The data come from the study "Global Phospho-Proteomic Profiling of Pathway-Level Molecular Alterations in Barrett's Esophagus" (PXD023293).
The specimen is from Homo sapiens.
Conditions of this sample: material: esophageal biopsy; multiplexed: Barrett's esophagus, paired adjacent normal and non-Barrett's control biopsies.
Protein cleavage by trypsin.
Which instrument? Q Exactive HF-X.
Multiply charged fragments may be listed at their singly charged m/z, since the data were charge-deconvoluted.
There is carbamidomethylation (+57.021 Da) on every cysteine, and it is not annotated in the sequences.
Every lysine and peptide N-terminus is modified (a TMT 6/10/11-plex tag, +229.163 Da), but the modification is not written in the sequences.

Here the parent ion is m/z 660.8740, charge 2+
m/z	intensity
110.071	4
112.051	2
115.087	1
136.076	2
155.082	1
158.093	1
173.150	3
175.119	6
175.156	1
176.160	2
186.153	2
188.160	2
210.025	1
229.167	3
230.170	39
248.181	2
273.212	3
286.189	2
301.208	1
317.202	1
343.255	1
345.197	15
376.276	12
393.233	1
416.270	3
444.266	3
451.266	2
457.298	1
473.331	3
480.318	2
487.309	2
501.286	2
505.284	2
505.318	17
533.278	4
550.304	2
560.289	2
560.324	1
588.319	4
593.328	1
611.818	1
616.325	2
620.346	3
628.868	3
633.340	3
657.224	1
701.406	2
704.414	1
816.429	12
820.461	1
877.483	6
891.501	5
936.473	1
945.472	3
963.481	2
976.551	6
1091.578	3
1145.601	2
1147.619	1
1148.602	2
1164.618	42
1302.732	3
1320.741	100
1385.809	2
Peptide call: DVGSLDEK
Probability correct: 99%
Chemical formula: C51[13C]8H99N11[15N]2O20
Theoretical neutral mass: 1319.7338 Da
Intensity explained: 63%
Backbone bonds with an ion: 7 of 7
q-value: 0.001
Observed mass: 1319.733 Da
Annotation:
- y1, 376.276
- y2, 505.318
- y3, 620.346
- y5, 820.461
- y6, 877.483
- y7, 976.551
- b1, 345.197
- b2, 444.266
- b3, 501.286
- b4, 588.319
- b5, 701.406
- b6, 816.429
- b7, 945.472
- y2-H2O, 487.309
- a1, 317.202
- a2, 416.270
- a4, 560.324
- parent, 1320.741
- whole tag, 230.170